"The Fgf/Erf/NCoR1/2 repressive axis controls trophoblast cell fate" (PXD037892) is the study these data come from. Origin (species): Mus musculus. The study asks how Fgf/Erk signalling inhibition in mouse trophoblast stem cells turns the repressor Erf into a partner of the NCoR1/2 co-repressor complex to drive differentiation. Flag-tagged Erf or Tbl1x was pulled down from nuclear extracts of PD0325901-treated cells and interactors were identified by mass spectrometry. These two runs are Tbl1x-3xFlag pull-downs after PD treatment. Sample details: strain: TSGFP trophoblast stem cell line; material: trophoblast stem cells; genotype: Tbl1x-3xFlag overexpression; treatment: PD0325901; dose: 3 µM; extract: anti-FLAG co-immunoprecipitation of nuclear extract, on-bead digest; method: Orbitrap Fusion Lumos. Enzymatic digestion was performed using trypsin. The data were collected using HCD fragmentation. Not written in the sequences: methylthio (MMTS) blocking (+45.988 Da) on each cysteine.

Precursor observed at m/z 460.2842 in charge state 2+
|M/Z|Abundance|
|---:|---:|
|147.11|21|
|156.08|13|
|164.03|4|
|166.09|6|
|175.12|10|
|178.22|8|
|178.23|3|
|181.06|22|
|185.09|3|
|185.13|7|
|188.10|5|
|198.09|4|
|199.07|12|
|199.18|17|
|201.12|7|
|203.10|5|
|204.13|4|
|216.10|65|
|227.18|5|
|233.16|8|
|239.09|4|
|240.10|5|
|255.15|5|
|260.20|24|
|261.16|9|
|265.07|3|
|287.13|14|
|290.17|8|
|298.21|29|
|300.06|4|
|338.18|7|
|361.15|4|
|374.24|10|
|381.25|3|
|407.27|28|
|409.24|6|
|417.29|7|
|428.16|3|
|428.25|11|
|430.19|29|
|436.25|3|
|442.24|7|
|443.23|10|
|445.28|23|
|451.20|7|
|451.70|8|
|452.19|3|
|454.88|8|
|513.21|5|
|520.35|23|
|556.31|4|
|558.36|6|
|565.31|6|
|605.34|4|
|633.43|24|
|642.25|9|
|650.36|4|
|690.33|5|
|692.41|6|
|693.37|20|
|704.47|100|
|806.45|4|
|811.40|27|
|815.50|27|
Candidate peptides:
1) SQALLFIK | very strong
Modified residues: none | Formula: C44H74N10O11 | Calculated mass: 918.5539 Da | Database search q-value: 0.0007 | Species: Mus musculus | Stretches of unproven order: S1-Q2
Peaks accounted for:
147.11 → y1
185.13 → AL internal
188.10 → a2
198.09 → b2-H2O
199.07 → b2-NH3
199.18 → LL-CO internal
216.10 → b2
227.18 → LL internal
233.16 → LF-CO internal
260.20 → y2
261.16 → LF internal
287.13 → b3
298.21 → ALL internal
374.24 → LLF internal
407.27 → y3
445.28 → ALLF internal
520.35 → y4
633.43 → y5
704.47 → y6
815.50 → y7-NH3